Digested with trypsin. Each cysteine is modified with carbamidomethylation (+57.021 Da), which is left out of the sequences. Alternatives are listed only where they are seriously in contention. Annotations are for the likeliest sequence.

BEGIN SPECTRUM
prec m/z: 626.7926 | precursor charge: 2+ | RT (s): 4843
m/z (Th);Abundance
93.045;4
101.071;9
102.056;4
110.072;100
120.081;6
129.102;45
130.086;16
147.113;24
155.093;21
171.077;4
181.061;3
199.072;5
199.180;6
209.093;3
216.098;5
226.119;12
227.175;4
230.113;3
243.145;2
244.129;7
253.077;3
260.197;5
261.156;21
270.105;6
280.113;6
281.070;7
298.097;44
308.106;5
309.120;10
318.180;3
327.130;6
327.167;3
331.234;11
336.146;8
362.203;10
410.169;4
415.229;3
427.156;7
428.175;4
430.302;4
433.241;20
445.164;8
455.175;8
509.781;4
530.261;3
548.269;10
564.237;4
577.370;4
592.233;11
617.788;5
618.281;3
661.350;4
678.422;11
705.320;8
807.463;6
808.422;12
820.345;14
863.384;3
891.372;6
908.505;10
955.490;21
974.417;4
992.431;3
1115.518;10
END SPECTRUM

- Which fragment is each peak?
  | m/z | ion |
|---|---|
| 147.113 | y1+ |
| 261.156 | y2+ |
| 362.203 | y3+ |
| 433.241 | y4+ |
| 548.269 | y5+ |
| 661.350 | y6+ |
| 808.422 | y7+ |
| 955.490 | y8+ |
| 1115.518 | y9+ |
| 298.097 | b2+ |
| 445.164 | b3+ |
| 592.233 | b4+ |
| 705.320 | b5+ |
| 820.345 | b6+ |
| 992.431 | b8+ |
| 129.102 | y1-H2O+ |
| 130.086 | y1-NH3+ |
| 243.145 | y2-H2O+ |
| 244.129 | y2-NH3+ |
| 415.229 | y4-H2O+ |
| 530.261 | y5-H2O+ |
| 427.156 | b3-H2O+ |
| 974.417 | b8-H2O+ |
| 270.105 | a2+ |
| 564.237 | a4+ |
| 617.788 | p-H2O++ |
| 618.281 | p-NH3++ |
| 216.098 | internal-TN |
| 280.113 | internal-CF-CO |
| 308.106 | internal-CF |
| 455.175 | internal-CFF |
| 110.072 | imm. H |
| 120.081 | imm. F |

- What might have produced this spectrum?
  - HCFFIDATNK, 99%
Likely co-fragmented peptide: ESQTETFVAIK, 2+, precursor 626.82. Ions: y2+ 260.197, y3+ 331.234, y4+ 430.302, y5+ 577.370, y6+ 678.422, y7+ 807.463, y8+ 908.505